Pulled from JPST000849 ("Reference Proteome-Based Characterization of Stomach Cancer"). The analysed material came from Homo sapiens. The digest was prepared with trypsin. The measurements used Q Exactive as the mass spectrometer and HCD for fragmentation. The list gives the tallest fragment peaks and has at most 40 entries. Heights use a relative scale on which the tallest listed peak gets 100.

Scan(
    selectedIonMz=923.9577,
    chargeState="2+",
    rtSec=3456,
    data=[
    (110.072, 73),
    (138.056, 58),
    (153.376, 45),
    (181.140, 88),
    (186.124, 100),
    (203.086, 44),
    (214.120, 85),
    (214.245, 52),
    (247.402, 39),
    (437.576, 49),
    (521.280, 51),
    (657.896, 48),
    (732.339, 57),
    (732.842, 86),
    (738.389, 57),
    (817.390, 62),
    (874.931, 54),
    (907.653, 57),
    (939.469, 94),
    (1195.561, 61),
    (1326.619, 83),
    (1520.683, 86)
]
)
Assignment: NVLGHMQQGGSPTPFDR[Label:13C(6)]
Match probability: 0.99
Elemental formula: C72[13C]6H121N25O25S
Matched intensity: 69%
Bonds covered: 8 of 16
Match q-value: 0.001
Source protein: ATP-dependent 6-phosphofructokinase, muscle type (PFKM, P08237)
Protein positions: 657-673
Stretches of unproven order: N1-V2, G9-S11, P12-D16
Ions assigned: [(110.072, "Imm-H"), (181.140, "y1"), (186.124, "a2"), (214.120, "b2"), (521.280, "b5"), (732.339, "y13++"), (732.842, "y13++ 13C"), (738.389, "y6"), (817.390, "y15++"), (939.469, "y9"), (1195.561, "y11"), (1326.619, "y12"), (1520.683, "y14")]